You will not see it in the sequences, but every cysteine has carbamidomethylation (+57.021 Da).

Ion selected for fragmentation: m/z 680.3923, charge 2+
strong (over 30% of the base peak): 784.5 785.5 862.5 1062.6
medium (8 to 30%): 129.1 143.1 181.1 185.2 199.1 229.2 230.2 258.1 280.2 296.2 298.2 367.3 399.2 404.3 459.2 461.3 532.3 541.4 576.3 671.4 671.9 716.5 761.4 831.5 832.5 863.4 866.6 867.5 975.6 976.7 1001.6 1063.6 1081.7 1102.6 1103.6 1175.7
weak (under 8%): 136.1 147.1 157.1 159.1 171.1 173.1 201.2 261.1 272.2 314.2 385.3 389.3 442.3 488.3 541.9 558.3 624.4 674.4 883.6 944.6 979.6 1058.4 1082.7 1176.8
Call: IAISITSGEVIEK
Reliability: firm
Monoisotopic mass: 1358.7657 Da
Matched intensity: 39%
Backbone bonds with an ion: 9 of 12
Protein match: Uncharacterized protein (Nmar_1328, A9A2I5)
Residues: 418-430
Species: Nitrosopumilus maritimus
Order not fixed by the main ion series: I1-A2, G8-E9, I11-E12
Fragment assignments:
- y1-H2O, 129.1
- y1, 147.1
- a2, 157.1
- b2, 185.2
- y2-H2O, 258.1
- b3-H2O, 280.2
- b3, 298.2
- b4-H2O, 367.3
- b4, 385.3
- y3, 389.3
- y4, 488.3
- y10++, 532.3
- precursor-H2O++, 671.4
- y6, 674.4
- y7, 761.4
- y8, 862.5
- y8 13C, 863.4
- y9, 975.6
- y9 13C, 976.7
- y10, 1062.6
- y10 13C, 1063.6
- y11, 1175.7
- y11 13C, 1176.8

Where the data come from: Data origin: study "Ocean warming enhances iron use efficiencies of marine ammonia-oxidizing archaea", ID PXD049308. The sample analysed here came from Nitrosopumilus maritimus SCM1. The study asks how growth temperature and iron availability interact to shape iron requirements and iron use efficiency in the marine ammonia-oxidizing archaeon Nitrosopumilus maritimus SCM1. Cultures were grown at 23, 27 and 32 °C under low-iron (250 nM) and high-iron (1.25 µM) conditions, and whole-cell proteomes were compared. The sample: strain: SCM1; material: whole cells; medium: trace metal clean medium with 1 mM ammonia. Enzyme: trypsin. Which instrument? Orbitrap Fusion. MS2 resolution: low (0.5 m/z tolerance).